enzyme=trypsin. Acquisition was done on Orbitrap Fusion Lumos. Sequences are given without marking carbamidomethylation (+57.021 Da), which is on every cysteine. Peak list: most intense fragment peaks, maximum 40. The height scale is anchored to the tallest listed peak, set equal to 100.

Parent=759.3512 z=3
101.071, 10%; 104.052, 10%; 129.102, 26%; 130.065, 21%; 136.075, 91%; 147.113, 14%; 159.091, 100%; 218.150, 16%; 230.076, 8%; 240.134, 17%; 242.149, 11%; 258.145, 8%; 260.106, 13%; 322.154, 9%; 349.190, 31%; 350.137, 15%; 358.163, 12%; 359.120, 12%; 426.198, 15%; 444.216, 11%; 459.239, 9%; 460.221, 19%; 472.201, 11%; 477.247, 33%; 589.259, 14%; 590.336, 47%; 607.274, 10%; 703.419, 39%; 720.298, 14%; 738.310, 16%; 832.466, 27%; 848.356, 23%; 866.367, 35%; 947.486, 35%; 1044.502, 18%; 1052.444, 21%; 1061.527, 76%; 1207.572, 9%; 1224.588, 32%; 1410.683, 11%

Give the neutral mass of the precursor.
2275.032 Da, calculated as (m/z − 1.00728) × 3.

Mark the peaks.
147.113 is y1, 218.150 is y2, 349.190 is y3, 477.247 is y4, 590.336 is y5, 703.419 is y6, 832.466 is y7, 947.486 is y8, 1061.527 is y9, 1224.588 is y10, 1410.683 is y11, 258.145 is b2, 444.216 is b4, 607.274 is b5, 738.310 is b6, 866.367 is b7, 1052.444 is b8, 129.102 is y1-H2O, 459.239 is y4-H2O, 460.221 is y4-NH3, 1044.502 is y9-NH3, 1207.572 is y10-NH3, 240.134 is b2-H2O, 426.198 is b4-H2O, 589.259 is b5-H2O, 720.298 is b6-H2O, 848.356 is b7-H2O, 230.076 is internal-ND, 242.149 is internal-LQ, 260.106 is internal-MQ, 350.137 is internal-GEY, 358.163 is internal-DEL, 359.120 is internal-NDE, 472.201 is internal-NDEL, 101.071 is Imm-Q, 104.052 is Imm-M, 136.075 is Imm-Y, 159.091 is Imm-W

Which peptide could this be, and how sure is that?
1) EKGEYMQWYNDELLQMAK (confidence 99%)

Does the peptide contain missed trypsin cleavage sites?
It contains 1, located after K2.

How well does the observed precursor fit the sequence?
From the calculated m/z, 759.3503, an error of +1.2 ppm follows.

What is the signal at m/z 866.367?
The peak at m/z 866.367 comes from b7, that is, the first 7 residues (EKGEYMQ), charge 1+.

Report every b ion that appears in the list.
b2, b4, b5, b6, b7 and b8.